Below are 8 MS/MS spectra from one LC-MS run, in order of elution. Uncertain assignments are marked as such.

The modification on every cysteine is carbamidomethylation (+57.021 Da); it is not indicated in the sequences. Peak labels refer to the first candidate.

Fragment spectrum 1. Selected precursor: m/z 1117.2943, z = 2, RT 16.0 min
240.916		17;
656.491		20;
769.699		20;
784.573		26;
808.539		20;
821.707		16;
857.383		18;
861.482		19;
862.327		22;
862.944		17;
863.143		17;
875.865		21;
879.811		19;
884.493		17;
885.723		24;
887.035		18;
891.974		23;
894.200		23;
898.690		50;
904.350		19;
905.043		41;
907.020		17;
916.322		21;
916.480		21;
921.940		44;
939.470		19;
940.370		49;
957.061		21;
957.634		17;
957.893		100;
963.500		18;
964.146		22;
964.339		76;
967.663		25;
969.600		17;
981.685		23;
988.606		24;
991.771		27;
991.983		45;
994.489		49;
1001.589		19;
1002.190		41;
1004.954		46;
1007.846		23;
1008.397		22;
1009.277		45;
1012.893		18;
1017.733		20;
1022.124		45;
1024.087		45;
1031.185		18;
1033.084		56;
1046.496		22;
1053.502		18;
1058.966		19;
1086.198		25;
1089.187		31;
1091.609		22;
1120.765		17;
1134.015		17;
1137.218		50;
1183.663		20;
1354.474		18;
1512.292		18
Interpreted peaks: no assignments
Peptide: no peptide assigned

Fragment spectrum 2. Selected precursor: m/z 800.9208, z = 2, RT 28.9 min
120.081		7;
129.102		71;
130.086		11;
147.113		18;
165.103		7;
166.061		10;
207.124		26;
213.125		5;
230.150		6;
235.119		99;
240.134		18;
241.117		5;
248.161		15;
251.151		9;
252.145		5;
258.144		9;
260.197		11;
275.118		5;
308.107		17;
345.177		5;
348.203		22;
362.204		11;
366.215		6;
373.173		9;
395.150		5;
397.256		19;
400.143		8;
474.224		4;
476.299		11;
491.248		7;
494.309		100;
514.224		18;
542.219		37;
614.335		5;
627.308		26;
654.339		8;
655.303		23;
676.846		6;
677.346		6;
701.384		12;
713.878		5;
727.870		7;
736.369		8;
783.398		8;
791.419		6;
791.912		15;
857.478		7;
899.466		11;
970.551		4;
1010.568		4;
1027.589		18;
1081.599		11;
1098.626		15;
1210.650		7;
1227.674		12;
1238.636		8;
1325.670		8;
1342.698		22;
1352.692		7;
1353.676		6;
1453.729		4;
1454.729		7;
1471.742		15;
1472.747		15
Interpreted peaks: no assignments
Peptide: none found

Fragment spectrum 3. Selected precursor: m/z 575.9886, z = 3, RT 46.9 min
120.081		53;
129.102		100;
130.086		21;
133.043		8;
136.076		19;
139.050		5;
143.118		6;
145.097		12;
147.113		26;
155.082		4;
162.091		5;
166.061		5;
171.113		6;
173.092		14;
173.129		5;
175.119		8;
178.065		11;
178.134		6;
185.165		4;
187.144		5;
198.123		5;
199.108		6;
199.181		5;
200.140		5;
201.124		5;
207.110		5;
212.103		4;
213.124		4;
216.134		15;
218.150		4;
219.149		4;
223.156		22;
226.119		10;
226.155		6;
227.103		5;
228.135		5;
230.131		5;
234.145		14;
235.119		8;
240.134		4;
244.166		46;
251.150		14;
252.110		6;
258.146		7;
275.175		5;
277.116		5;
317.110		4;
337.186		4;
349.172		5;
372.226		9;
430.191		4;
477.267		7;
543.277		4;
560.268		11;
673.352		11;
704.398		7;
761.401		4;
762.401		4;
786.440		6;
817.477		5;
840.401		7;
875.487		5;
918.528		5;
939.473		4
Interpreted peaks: 147.11 (y1); 234.15 (y2); 349.17 (y3); 477.27 (y4); 704.40 (y6); 817.48 (y7); 918.53 (y8); 216.13 (b2); 129.10 (y1-H2O); 130.09 (y1-NH3); 230.13 (y4-H2O²⁺); 198.12 (b2-H2O); 199.11 (b2-NH3); 240.13 (internal-AVS-H2O); 258.15 (internal-AVS); 120.08 (imm. F)
Peptide: SKTAVSSFTLNIKDSK 0.90
Calculated monoisotopic mass: 1724.9309 Da | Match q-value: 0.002 | From protein: OmpA family protein (TDE_2028, Q73L37)

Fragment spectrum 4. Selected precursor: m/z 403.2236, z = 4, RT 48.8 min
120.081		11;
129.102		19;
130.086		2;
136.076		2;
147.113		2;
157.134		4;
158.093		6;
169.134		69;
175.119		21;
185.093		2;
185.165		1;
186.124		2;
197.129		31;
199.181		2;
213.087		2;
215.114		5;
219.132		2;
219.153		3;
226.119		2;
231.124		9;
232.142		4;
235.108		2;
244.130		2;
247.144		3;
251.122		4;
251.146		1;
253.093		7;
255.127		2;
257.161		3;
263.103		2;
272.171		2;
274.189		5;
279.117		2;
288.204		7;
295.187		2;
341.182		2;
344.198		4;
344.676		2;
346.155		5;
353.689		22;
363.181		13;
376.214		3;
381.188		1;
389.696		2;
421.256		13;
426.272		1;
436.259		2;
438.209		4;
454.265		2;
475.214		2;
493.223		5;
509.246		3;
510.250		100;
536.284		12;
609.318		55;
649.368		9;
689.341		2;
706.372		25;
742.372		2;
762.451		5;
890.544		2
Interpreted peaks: no assignments
Peptide: no confident match
A peptide near this m/z would explain some peaks: AGKHDPDKIIDFVR (4+, m/z 403.47): 175.12 (y1); 257.16 (b3); 274.19 (y2); 421.26 (y3); 509.25 (b5); 536.28 (y4); 649.37 (y5); 762.45 (y6); 890.54 (y7)

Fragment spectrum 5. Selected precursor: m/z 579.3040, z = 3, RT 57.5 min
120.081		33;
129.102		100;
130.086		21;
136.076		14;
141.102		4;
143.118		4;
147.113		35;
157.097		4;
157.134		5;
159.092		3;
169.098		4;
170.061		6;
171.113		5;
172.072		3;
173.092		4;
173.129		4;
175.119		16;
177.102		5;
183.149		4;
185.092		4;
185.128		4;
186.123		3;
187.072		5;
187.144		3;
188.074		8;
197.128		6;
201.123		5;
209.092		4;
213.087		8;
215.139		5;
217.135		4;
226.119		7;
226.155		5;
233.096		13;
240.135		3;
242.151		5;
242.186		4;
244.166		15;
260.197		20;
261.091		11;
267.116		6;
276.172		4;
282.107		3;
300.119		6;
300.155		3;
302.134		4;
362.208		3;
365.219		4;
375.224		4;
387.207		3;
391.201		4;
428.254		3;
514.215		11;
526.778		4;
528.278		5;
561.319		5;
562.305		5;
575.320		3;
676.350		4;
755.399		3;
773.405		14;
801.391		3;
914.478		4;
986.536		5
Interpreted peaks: 147.11 (y1); 260.20 (y2); 375.22 (y3); 561.32 (y5); 676.35 (y6); 773.41 (y7); 387.21 (y7²⁺); 261.09 (b2); 129.10 (y1-H2O); 130.09 (y1-NH3); 242.19 (y2-H2O); 755.40 (y7-H2O); 233.10 (a2); 282.11 (internal-PDS-H2O); 300.12 (internal-PDS); 300.16 (internal-DAL); 302.13 (internal-DSV); 391.20 (internal-FKD); 428.25 (internal-KDAL); 514.22 (internal-PDSVD); 120.08 (imm. F)
Peptide: MEFKDALKPDSVDLK 0.95
Calculated monoisotopic mass: 1734.8862 Da | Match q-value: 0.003 | From protein: PTS system, IIA component (TDE_0062, Q73RM6)

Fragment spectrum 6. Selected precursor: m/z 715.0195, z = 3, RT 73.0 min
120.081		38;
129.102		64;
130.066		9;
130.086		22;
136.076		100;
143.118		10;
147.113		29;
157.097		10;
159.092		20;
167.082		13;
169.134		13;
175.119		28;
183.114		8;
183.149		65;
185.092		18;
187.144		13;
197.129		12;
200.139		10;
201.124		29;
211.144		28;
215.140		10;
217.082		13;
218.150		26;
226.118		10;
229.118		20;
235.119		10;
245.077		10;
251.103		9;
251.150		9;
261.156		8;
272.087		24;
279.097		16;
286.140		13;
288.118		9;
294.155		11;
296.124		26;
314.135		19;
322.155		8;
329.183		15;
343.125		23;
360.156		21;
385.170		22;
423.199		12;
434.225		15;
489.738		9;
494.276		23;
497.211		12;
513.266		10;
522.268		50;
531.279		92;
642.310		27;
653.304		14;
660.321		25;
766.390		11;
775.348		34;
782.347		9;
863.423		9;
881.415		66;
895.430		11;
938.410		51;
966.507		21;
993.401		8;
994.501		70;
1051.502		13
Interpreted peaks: no assignments
Peptide: not identified

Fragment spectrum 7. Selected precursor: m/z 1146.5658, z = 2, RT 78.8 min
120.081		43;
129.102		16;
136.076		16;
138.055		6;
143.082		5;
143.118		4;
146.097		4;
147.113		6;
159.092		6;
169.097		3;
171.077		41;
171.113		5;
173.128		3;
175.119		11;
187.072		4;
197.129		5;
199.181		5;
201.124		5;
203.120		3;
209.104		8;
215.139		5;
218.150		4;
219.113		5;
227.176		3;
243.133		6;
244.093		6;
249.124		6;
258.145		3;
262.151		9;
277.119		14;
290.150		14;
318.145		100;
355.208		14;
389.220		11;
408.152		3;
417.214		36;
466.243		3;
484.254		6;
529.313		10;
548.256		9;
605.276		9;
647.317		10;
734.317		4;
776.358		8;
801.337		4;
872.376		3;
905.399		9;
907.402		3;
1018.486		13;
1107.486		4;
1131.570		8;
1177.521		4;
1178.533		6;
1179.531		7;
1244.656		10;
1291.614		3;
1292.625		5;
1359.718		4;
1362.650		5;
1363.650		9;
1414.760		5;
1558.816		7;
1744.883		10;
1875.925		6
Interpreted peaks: no assignments
Peptide: no confident match

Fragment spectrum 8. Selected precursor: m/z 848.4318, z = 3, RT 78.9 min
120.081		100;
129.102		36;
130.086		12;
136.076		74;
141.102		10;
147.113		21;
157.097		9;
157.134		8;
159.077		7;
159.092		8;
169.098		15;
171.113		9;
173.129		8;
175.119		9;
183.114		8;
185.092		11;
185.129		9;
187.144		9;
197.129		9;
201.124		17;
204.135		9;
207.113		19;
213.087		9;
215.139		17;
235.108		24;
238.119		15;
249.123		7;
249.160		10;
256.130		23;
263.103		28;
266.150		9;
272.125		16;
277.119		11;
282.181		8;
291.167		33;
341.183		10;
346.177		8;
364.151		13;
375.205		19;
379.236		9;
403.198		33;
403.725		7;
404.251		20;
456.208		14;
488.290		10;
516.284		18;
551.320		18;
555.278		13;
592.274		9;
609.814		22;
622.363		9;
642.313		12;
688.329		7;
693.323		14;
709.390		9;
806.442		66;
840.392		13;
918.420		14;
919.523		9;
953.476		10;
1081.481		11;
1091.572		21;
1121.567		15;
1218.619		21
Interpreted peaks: no assignments
Peptide: not identified

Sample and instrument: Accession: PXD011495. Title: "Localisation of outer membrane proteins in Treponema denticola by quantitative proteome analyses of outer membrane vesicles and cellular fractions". The biological material was derived from Treponema denticola ATCC 35405. SDS-PAGE for 6 min, in-gel trypsin digestion, Orbitrap (Q Exactive) LC-MS/MS, label-free quantification with MaxQuant. The sample: strain: ATCC 35405. The protease used was trypsin. The spectra come from Q Exactive, and fragmentation was by HCD.